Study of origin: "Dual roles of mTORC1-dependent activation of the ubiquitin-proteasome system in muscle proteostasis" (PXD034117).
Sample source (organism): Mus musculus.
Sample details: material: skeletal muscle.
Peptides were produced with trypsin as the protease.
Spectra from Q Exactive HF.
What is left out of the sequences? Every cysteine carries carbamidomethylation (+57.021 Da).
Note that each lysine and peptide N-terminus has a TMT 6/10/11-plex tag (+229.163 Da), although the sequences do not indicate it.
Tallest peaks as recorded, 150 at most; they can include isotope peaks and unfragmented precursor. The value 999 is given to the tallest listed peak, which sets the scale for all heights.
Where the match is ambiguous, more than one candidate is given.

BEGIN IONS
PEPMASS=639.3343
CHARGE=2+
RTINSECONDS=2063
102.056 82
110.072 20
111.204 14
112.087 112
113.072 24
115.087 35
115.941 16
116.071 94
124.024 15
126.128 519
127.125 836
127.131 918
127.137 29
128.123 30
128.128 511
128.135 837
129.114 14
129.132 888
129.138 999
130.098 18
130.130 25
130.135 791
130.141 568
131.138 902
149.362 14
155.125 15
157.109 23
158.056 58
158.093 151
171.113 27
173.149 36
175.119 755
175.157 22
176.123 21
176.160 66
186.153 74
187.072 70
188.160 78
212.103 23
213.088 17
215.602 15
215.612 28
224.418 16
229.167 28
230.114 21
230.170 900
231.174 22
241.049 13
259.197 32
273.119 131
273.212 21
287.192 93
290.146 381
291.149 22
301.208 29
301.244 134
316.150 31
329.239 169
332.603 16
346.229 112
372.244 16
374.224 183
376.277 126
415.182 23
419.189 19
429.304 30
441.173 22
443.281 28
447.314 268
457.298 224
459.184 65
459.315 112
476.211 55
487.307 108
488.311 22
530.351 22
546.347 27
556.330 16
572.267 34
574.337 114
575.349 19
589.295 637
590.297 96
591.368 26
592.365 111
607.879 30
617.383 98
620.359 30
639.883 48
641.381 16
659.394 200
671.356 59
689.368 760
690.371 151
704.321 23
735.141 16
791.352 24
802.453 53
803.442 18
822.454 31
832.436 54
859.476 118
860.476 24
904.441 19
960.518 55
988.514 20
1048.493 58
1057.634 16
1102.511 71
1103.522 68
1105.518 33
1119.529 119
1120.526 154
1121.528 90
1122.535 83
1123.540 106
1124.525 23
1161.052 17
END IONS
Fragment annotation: 102.056 = immonium E | 112.087 = immonium R-NH3 | 126.128 = reporter ion | 127.125 = reporter ion | 127.131 = reporter ion | 127.137 = reporter ion | 128.123 = reporter ion | 128.128 = reporter ion | 128.135 = reporter ion | 129.114 = immonium R | 129.132 = reporter ion | 129.138 = reporter ion | 130.130 = reporter ion | 130.135 = reporter ion | 130.141 = reporter ion | 131.138 = reporter ion | 157.109 = y1-H2O+ | 158.093 = y1-NH3+ | 171.113 = LG internal | 175.119 = y1+ | 176.123 = y1+ M+1 | 187.072 = GE internal | 230.170 = whole tag | 231.174 = whole tag M+1 | 259.197 = a1+ | 273.119 = y2-NH3+ | 287.192 = b1+ | 290.146 = y2+ | 291.149 = y2+ M+1 | 316.150 = LSD internal | 346.229 = a2+ | 374.224 = b2+ | 415.182 = DLGE internal | 419.189 = y3+ | 459.184 = y4-NH3+ | 459.315 = a3+ | 476.211 = y4+ | 487.307 = b3+ | 488.311 = b3+ M+1 | 546.347 = a4+ | 556.330 = b4-H2O+ | 572.267 = y5-NH3+ | 574.337 = b4+ | 589.295 = y5+ | 590.297 = y5+ M+1 | 671.356 = b5-H2O+ | 689.368 = b5+ | 690.371 = b5+ M+1 | 704.321 = y6+ | 791.352 = y7+ | 802.453 = b6+ | 859.476 = b7+ | 860.476 = b7+ M+1 | 904.441 = y8+ | 960.518 = a8+ | 988.514 = b8+
Call: GSLSDLGEDR
Probability: 0.99
Could also be: -
PTMs: only the fixed ones | Theoretical neutral mass: 1276.6462 Da | Error: +6.1 ppm | Explained intensity: 80% | Bond coverage: 9 of 9 | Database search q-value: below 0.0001 | Source protein: Cardiomyopathy-associated protein 5 (Cmya5, Q70KF4) | Position in protein: 2206-2215